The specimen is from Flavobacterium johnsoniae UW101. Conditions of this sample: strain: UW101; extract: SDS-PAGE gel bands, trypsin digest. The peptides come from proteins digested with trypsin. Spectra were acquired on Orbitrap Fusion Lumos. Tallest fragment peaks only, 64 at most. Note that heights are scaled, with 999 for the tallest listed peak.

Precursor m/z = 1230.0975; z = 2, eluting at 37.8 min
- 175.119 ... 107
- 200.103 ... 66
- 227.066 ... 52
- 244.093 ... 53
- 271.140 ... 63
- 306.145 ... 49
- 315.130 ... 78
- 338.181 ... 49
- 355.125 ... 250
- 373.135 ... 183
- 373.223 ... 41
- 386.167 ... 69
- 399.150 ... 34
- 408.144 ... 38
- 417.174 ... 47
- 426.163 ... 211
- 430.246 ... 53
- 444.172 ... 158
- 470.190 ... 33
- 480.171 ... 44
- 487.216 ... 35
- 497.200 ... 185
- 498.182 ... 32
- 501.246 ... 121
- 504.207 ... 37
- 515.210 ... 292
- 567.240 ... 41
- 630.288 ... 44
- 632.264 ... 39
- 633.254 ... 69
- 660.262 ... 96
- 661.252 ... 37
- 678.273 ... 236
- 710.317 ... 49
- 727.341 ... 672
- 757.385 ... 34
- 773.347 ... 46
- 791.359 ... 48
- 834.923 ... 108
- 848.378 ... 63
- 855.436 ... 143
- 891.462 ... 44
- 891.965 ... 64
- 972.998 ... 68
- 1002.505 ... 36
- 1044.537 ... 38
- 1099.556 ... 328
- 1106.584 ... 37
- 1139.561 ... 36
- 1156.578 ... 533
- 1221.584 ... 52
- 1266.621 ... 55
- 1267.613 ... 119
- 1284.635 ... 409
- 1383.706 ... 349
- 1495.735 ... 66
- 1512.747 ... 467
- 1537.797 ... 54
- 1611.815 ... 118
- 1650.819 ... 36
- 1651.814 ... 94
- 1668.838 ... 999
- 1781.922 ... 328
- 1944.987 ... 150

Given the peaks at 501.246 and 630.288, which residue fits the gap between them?
Peak-to-peak difference 129.042; matches glutamate (E), residue mass 129.043.

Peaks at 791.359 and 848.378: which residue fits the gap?
The gap is 57.019, which matches glycine (G), residue mass 57.021.

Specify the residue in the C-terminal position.
Arginine (R).

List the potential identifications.
EDQAAYIGVEVQGPFKPEYYR - 0.99

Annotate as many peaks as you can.
175.119 is y1, 200.103 is internal QA, 227.066 is b2-H2O, 244.093 is internal DQ, 271.140 is internal QAA, 306.145 is internal AAY, 315.130 is internal DQA, 338.181 is y2, 355.125 is b3-H2O, 373.135 is b3, 373.223 is internal PFK, 386.167 is internal DQAA, 426.163 is b4-H2O, 430.246 is internal GPFK, 444.172 is b4, 487.216 is a5, 497.200 is b5-H2O, 498.182 is b5-NH3, 501.246 is y3, 515.210 is b5, 630.288 is y4, 660.262 is b6-H2O, 661.252 is b6-NH3, 678.273 is b6, 710.317 is y5-NH3, 727.341 is y5, 773.347 is b7-H2O, 791.359 is b7, 834.923 is y14++, 848.378 is b8, 855.436 is y6, 891.462 is y15++, 891.965 is y15++ iso1, 972.998 is y16++, 1002.505 is y7, 1099.556 is y8, 1139.561 is y9-NH3, 1156.578 is y9, 1221.584 is parent-NH3++, 1266.621 is y10-H2O, 1267.613 is y10-NH3, 1284.635 is y10, 1383.706 is y11, 1512.747 is y12, 1611.815 is y13, 1650.819 is y14-H2O, 1651.814 is y14-NH3, 1668.838 is y14, 1781.922 is y15, 1944.987 is y16

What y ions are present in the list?
y1, y2, y3, y4, y5, y6, y7, y8, y9, y10, y11, y12, y13, y14, y15 and y16.

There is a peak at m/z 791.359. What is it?
m/z 791.359 corresponds to b7, i.e. the first 7 residues (EDQAAYI), charge 1+.

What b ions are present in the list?
b3, b4, b5, b6, b7 and b8.

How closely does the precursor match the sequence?
The m/z calculates to 1230.0975, so the error is 0.0 ppm.